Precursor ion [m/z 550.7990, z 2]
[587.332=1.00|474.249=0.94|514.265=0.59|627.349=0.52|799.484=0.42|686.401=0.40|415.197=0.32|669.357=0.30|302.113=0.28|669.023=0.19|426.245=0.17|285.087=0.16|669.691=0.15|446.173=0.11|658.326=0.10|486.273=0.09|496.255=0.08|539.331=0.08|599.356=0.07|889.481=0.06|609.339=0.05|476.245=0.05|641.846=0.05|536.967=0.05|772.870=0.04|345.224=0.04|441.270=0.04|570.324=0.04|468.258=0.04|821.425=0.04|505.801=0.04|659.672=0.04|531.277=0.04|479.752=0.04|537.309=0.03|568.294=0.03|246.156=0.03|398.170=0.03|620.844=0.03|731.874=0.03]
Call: WDLVIPMAR [0.99]
Precursor error: -1.3 ppm | Explained intensity: 71% | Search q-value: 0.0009
Explained peaks: {"y2": 246.156, "b2": 302.113, "b3": 415.197, "int. DLVI": 441.270, "y4": 474.249, "a4": 486.273, "b4-H2O": 496.255, "b4": 514.265, "y5": 587.332, "a5": 599.356, "b5-H2O": 609.339, "b5": 627.349, "y6": 686.401, "y7": 799.484}

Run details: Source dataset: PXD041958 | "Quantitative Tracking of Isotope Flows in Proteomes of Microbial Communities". Recorded for this sample: organism: acid mine drainage microbial community; material: biofilm; time: time point 0; setting: laboratory bioreactor, 40 °C, aerobic. Protein digestion was performed with trypsin. How were the spectra acquired? On LTQ Orbitrap Velos, using CID.